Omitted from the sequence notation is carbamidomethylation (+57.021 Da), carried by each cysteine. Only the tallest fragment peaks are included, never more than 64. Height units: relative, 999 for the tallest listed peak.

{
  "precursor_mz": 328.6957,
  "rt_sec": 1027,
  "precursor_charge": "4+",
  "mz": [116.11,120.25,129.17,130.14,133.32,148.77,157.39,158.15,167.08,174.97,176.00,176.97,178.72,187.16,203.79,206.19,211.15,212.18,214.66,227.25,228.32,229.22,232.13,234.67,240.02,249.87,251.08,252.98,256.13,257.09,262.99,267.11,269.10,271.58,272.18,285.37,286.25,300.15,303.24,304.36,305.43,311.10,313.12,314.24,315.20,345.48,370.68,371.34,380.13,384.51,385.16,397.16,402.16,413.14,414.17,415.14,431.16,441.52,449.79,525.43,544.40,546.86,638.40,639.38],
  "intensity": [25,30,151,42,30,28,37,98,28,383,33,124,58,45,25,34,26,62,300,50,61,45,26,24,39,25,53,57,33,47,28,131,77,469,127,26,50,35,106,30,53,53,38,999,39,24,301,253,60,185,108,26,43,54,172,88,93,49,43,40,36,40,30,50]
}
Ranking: {"RRDNLILQQR": "almost certain"}
PTMs: none
Precursor error: +0.4 ppm
Matched intensity: 34%
Protein: DNA-directed RNA polymerase subunit beta' (rpoC, A9W8N9)
Species: Methylorubrum extorquens
Measured neutral mass: 1310.754 Da
Stretches of unproven order: none
Peaks accounted for:
271.58 b4^2
174.97 y1
214.66 b3^2
384.51 b6^2
414.17 y3-NH3
129.17 a1
303.24 y2
158.15 y1-NH3
431.16 y3
313.12 b2
544.40 y4

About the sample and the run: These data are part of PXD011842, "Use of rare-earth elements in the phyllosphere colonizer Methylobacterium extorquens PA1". The sample is from Methylorubrum extorquens PA1. Conditions of this sample: strain: PA1; material: bacterial cells. Protein digestion was performed with trypsin. Run on Orbitrap Fusion, fragmented with HCD. Fragment tolerance: 0.5 m/z.